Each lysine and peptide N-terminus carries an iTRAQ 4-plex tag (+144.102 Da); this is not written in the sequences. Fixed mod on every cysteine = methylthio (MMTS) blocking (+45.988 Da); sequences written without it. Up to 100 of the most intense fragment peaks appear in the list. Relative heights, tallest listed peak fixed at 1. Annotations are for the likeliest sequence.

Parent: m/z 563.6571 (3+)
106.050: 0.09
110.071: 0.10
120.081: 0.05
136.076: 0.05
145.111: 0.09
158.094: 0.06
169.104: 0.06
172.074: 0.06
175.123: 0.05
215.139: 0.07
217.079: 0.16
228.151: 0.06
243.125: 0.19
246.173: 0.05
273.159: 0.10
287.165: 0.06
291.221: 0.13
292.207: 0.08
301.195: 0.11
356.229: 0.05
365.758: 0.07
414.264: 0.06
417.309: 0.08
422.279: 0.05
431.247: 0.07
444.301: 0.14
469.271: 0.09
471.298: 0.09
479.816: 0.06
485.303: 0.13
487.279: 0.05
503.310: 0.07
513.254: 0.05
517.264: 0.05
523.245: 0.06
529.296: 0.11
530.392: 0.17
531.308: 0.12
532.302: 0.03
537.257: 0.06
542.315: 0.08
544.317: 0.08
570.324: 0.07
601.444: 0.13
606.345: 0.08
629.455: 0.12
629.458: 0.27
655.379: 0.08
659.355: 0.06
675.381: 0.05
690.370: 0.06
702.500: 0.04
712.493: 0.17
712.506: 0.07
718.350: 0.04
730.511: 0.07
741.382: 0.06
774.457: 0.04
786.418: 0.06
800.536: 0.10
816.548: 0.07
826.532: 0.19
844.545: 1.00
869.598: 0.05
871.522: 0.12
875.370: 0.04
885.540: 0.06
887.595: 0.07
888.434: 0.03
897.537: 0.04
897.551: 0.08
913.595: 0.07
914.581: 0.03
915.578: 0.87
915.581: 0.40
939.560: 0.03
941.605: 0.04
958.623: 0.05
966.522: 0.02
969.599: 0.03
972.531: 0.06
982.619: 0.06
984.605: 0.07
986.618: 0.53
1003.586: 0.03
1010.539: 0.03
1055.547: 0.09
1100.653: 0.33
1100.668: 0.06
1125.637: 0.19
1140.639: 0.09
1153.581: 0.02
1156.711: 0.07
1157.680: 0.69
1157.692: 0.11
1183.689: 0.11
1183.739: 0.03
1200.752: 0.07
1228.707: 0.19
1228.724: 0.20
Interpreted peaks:
y1: 106.050
y5: 532.302
b1: 417.309
b2: 530.392
b3: 629.458
b4: 730.511
b4++: 365.758
b5: 844.545
b6: 915.581
b7: 986.618
b8: 1100.668
b9: 1157.692
b10: 1228.724
y2-H2O: 217.079
b4-H2O: 712.493
b5-H2O: 826.532
b5-NH3++: 414.264
b7-NH3: 969.599
b7-NH3++: 485.303
b8-NH3++: 542.315
b10-NH3++: 606.345
a6: 887.595
whole tag: 145.111
Leading candidate: KLVTNAANGAILES
Estimated probability: 99%
Alternative assignments: none in contention
Mods: only the fixed ones
Calculated monoisotopic mass: 1687.9712 Da
Precursor mass error: -12.9 ppm
Neutral mass: 1687.949 Da
Residues whose order the peaks leave open: I11-E13

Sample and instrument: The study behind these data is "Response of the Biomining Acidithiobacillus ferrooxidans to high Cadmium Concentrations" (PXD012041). This sample is of Acidithiobacillus ferrooxidans ATCC 53993 origin. Recorded for this sample: strain: ATCC 53993; material: cells; itraq mix: control (114), adapted to 100 mM CdSO4 (115), 60 min shock in 75 mM CdSO4 (116). Digestion enzyme: trypsin. Source instrument: TripleTOF 5600.